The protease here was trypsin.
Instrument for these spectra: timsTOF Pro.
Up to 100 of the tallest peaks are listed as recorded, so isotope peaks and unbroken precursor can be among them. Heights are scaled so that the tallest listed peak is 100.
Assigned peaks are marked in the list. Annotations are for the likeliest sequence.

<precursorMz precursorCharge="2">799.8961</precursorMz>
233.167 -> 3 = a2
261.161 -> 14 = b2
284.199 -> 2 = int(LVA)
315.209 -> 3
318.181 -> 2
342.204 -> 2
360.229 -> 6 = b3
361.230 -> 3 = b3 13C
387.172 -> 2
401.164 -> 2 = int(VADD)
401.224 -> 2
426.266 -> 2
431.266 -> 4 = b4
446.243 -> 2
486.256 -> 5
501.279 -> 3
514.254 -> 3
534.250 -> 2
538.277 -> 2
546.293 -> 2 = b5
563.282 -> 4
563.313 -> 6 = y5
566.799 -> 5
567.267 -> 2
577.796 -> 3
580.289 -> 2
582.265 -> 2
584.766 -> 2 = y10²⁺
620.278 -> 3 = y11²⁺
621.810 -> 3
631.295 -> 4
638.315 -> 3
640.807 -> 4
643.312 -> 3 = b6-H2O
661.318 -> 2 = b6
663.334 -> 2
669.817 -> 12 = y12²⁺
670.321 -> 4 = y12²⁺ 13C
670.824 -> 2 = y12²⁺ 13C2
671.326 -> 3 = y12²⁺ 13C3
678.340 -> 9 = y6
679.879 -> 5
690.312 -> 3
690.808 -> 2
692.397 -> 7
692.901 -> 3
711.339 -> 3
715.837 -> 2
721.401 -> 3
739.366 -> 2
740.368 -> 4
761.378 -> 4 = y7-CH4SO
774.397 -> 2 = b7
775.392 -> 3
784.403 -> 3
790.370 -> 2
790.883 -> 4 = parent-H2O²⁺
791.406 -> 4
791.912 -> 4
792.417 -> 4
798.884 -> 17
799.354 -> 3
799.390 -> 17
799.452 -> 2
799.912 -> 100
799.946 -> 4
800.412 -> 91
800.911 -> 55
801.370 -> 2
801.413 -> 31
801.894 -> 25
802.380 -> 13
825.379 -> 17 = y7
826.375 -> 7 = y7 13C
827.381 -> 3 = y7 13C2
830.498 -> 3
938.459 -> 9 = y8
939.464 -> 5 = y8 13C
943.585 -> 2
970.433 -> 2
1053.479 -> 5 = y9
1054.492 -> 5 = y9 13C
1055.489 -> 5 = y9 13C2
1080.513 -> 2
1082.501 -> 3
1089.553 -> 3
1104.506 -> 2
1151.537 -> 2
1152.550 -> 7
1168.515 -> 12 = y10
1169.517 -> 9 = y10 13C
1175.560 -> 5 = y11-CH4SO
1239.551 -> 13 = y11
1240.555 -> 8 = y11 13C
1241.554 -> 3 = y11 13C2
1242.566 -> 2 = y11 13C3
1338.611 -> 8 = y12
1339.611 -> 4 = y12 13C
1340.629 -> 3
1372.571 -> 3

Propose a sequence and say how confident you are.
FLVADDIM[Oxidation]DSSLTR
Certainty: confident

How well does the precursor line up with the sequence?
That is an error of +7.4 ppm, since the calculated m/z is 799.8902.

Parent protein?
Farnesyl pyrophosphate synthase (FDPS, P14324), residues 165 to 178.

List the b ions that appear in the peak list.
b2, b3, b4, b5, b6 and b7.

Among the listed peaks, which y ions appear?
y5, y6, y7, y8, y9, y10, y11 and y12.